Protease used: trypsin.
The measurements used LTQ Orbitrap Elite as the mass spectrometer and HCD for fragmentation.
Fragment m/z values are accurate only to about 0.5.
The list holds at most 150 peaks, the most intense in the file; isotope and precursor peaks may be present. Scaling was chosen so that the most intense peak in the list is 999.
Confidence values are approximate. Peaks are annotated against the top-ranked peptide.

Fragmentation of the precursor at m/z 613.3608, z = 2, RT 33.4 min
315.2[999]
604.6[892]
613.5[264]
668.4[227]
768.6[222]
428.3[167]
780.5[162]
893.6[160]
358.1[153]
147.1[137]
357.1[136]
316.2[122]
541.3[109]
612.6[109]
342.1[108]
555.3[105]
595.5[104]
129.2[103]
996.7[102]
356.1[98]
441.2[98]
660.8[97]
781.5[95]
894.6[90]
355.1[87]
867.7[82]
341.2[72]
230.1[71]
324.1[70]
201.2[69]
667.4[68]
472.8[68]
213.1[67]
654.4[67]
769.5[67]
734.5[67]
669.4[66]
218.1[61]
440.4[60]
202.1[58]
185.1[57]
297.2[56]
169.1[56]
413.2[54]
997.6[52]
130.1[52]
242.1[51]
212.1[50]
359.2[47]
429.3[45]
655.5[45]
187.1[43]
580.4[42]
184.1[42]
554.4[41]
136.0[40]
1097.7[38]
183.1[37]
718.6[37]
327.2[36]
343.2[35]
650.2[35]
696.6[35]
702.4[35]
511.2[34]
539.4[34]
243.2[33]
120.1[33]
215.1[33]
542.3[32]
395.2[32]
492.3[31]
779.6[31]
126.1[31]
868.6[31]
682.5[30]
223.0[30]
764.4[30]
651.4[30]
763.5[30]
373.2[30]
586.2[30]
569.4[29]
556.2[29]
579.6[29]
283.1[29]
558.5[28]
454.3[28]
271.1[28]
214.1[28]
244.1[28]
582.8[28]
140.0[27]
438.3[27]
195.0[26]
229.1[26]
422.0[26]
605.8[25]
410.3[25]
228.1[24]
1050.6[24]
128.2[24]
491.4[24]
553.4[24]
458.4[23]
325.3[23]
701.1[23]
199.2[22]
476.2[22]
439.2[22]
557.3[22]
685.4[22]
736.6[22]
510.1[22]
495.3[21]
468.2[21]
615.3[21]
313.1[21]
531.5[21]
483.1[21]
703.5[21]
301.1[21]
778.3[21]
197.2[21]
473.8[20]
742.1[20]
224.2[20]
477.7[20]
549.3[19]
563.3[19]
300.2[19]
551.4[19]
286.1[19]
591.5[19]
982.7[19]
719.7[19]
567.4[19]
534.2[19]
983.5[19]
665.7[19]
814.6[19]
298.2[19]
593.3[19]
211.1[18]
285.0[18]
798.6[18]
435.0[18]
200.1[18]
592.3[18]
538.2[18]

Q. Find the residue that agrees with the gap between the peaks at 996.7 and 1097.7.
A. The residue mass of threonine (T) is 101.0, which matches the gap of 101.0.

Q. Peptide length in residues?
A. It contains 11 residues.

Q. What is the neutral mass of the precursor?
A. Subtract 1.00728 from the m/z and multiply the result by 2: 1224.707 Da.

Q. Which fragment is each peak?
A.
129.2 y_1-18
147.1 y_1
201.2 y_2-17
212.1 b_2-18
213.1 b_2-17
218.1 y_2
230.1 b_2
297.2 y_3-18
315.2 y_3
341.2 b_3-18
342.1 b_3-17
410.3 y_4-18
428.3 y_4
429.3 y_4 13C
441.2 b_4-17
541.3 y_5
542.3 y_5 13C
555.3 b_5-17
556.2 b_5-17 13C
604.6 parent-18^2+
654.4 y_6
667.4 b_6-18
668.4 b_6-17
669.4 b_6-17 13C
685.4 b_6
768.6 y_7
769.5 y_7 13C
780.5 b_7-18
781.5 b_7-18 13C
867.7 y_8
868.6 y_8 13C
893.6 b_8-18
894.6 b_8-18 13C
996.7 y_9
997.6 y_9 13C
1097.7 y_10

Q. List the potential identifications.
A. QTEVNLLIPAK
Estimated confidence: 99%

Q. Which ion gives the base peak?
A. You are looking at y_3 at m/z 315.2, which corresponds to the last 3 residues (PAK), charge 1+.

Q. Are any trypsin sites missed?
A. The peptide contains none.

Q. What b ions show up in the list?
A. b2 and b6.

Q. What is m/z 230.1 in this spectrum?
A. That peak, m/z 230.1, is b_2: the first 2 residues (QT), charge 1+.